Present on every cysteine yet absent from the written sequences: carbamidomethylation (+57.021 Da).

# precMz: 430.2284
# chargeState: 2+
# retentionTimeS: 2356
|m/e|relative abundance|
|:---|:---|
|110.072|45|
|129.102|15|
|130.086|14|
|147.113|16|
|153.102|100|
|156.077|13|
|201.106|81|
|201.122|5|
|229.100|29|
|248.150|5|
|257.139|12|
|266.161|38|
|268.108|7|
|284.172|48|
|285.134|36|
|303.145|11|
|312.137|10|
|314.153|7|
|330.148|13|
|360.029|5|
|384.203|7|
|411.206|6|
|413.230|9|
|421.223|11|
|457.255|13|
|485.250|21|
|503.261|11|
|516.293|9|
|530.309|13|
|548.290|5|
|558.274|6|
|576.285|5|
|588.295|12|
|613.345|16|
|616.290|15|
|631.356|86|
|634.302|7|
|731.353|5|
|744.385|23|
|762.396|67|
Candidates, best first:
#1 PMTVFHK (very high)
Modifications: none | Molecular formula: C40H62N10O9S | Theoretical neutral mass: 858.4422 Da | Precursor mass error: +0.1 ppm | Explained intensity: 74% | Cleavages seen: 5 of 6 | From protein: Prolyl endopeptidase-like (PREPL, Q4J6C6)
Fragment assignments: H immonium 110.07, y1-H2O 129.10, y1-NH3 130.09, y1 147.11, a2 201.11, internal-TV 201.12, b2 229.10, internal-FH-CO 257.14, y2-H2O 266.16, y2 284.17, internal-FH 285.13, b3-H2O 312.14, b3 330.15, internal-VFH 384.20, b4-H2O 411.21, y3-H2O 413.23, p-H2O^2+ 421.22, internal-TVFH 485.25, y4 530.31, a5 548.29, b5-H2O 558.27, b5 576.29, y5-H2O 613.35, y5 631.36, y6-H2O 744.39, y6 762.40

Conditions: The sample derives from Homo sapiens. Fragmentation technique: HCD.